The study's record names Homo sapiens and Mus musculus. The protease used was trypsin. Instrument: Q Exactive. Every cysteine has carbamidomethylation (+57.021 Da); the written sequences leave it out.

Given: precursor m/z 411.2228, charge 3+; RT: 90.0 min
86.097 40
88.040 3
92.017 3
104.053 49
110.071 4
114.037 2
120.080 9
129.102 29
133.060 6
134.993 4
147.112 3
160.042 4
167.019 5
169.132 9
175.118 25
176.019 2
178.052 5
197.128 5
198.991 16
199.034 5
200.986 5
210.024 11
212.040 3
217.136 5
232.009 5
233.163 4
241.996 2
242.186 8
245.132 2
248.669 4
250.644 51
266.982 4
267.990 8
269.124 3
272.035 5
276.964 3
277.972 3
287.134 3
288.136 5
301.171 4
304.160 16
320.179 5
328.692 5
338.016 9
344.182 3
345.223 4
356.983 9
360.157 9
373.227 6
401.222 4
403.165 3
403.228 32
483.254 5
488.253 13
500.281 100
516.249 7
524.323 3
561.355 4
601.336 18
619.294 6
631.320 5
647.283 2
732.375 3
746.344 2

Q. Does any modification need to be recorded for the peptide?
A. No modification to report.

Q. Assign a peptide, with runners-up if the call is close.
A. IKMIDMPVER [99%]

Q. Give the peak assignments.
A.
m/z 500.281: y4
m/z 250.644: y4++
m/z 104.053: immonium M
m/z 86.097: immonium L/I
m/z 403.228: y3
m/z 175.118: y1
m/z 601.336: b5
m/z 304.160: y2
m/z 488.253: KMID internal
m/z 360.157: MID internal
m/z 169.132: PV-CO internal
m/z 242.186: b2
m/z 373.227: b3
m/z 217.136: MI-CO internal
m/z 631.320: y5
m/z 197.128: PV internal
m/z 483.254: y4-NH3
m/z 301.171: b5++
m/z 732.375: b6
m/z 287.134: y2-NH3
m/z 88.040: immonium D
m/z 245.132: MI internal
m/z 746.344: y6

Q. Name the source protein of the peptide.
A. RNA-binding protein with serine-rich domain 1 (RNPS1, Q15287, Homo sapiens), residues 187 to 196; it is shared, with other genes numbering 1.

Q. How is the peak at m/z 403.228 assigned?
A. m/z 403.228 represents y3, namely the last 3 residues (VER), charge 1+.